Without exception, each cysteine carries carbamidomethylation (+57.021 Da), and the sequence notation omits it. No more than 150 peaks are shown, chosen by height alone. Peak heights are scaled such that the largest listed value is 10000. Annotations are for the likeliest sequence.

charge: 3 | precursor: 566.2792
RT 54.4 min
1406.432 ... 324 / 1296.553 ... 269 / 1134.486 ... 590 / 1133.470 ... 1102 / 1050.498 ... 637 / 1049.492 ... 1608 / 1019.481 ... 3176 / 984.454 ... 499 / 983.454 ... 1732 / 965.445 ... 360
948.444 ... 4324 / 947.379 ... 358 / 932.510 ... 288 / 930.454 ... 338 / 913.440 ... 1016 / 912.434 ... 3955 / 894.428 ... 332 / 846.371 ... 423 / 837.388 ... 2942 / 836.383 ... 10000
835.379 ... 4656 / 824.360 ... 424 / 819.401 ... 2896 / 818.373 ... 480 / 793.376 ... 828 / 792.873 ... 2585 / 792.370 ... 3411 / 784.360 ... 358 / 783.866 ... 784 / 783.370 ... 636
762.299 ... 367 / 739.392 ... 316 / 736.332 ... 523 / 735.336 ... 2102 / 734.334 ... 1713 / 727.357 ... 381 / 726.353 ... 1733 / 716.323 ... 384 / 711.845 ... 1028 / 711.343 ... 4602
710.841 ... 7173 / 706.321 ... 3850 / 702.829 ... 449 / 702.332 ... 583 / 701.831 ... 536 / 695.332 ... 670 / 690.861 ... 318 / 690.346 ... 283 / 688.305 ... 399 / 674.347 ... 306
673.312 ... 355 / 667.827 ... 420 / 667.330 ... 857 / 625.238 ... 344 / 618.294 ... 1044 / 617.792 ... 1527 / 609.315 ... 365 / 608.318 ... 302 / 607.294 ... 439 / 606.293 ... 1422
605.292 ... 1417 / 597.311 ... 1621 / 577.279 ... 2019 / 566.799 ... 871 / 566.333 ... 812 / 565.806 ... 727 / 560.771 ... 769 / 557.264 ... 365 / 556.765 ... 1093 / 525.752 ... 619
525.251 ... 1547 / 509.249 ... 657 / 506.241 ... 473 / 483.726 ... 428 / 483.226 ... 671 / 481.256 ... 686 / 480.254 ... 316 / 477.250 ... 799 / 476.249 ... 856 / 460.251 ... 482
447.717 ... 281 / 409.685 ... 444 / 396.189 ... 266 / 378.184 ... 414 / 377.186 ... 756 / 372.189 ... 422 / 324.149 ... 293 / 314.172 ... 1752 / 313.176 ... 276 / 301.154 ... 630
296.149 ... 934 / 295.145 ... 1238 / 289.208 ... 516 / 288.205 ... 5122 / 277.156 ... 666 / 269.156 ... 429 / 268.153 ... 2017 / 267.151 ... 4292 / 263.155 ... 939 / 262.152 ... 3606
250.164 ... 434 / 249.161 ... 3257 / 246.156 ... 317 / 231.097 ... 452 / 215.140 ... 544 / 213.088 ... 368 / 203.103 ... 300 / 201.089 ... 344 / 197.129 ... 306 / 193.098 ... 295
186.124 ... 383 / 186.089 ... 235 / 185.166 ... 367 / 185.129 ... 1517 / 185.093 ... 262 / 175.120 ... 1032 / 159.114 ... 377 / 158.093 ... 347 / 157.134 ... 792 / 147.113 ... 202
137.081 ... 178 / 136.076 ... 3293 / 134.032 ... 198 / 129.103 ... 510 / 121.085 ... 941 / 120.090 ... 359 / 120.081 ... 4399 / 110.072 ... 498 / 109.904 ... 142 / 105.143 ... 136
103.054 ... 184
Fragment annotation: y1 = 175.120, y2 = 288.205, y4 = 460.251, y5 = 597.311, y6 = 726.353, y7 = 912.434, y8 = 1049.492, y8^2+ = 525.251, y9^2+ = 560.771, y10^2+ = 617.792, y11^2+ = 667.330, y12^2+ = 710.841, y13^2+ = 792.370, b2 = 277.156, y1-NH3 = 158.093, y7-H2O = 894.428, y7-H2O^2+ = 447.717, y12-H2O^2+ = 701.831, y12-NH3^2+ = 702.332, y13-H2O^2+ = 783.370, y13-NH3^2+ = 783.866, a2 = 249.161, internal-SVN = 301.154, internal-SVNA = 372.189, Imm-H = 110.072, Imm-Y = 136.076, Imm-Y iso1 = 137.081, a2 iso1 = 250.164, y2 iso1 = 289.208, y8^2+ iso1 = 525.752, y10^2+ iso1 = 618.294, y11^2+ iso1 = 667.827, y12-NH3^2+ iso1 = 702.829, y12^2+ iso1 = 711.343, y12^2+ iso2 = 711.845, y6 iso1 = 727.357, y13^2+ iso1 = 792.873, y13^2+ iso2 = 793.376, y7 iso1 = 913.440, y8 iso1 = 1050.498
Peptide call: IYSVNAHWEHGDLR
Confidence: confident, 99%
Modified residues: none; Calculated mass: 1695.8118 Da; Mass error: +2.4 ppm; Intensity explained: 38%; Bond coverage: 12 of 13; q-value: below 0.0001; Order not fixed by the main ion series: G11-D12
Probably co-isolated: IAEIEAEMAR, charge 2, m/z 566.79; its peaks: b2 = 185.129, y2 = 246.156, b3 = 314.172, y4 = 506.241, y5 = 577.279, y6 = 706.321, y7 = 819.401, y8 = 948.444, y9 = 1019.481

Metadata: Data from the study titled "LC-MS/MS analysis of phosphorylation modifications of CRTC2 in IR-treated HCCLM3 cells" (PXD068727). Organism(s): Homo sapiens. Recorded for this sample: strain: HCCLM3; material: cells; treatment: ionizing irradiation; extract: CRTC2 pull-down, tryptic digest. Digest: trypsin. Recorded with HCD fragmentation (instrument: Orbitrap Eclipse).